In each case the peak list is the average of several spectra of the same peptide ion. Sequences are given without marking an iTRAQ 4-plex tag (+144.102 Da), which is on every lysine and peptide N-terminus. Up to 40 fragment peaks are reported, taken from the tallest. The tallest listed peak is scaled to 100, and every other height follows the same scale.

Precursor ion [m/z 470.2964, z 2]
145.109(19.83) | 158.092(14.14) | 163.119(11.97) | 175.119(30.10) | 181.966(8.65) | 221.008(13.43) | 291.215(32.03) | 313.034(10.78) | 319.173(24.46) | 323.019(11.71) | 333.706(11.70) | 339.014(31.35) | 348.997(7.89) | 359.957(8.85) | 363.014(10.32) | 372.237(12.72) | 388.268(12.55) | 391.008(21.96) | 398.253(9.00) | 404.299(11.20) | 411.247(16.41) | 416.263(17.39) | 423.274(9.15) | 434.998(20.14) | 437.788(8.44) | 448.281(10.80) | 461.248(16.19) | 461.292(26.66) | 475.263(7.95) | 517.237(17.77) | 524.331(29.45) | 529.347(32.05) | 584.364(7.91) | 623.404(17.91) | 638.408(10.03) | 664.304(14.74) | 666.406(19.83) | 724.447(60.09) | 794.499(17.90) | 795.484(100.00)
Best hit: ATVLHVR
Match probability: 99%
Mods: only the fixed ones | Monoisotopic mass: 938.5783 Da | Intensity explained: 42% | Bonds covered: 6 of 6 | Order not shown by the fragments: none
Fragment ions:
- 145.109: cleaved tag
- 158.092: y1-NH3
- 175.119: y1
- 333.706: b5++
- 388.268: a3
- 398.253: b3-H2O
- 411.247: y3
- 416.263: b3
- 461.292: p-H2O++
- 524.331: y4
- 529.347: b4
- 623.404: y5
- 638.408: a5
- 666.406: b5
- 724.447: y6

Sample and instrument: The sample comes from Plasmodium falciparum. The spectra were recorded with HCD fragmentation.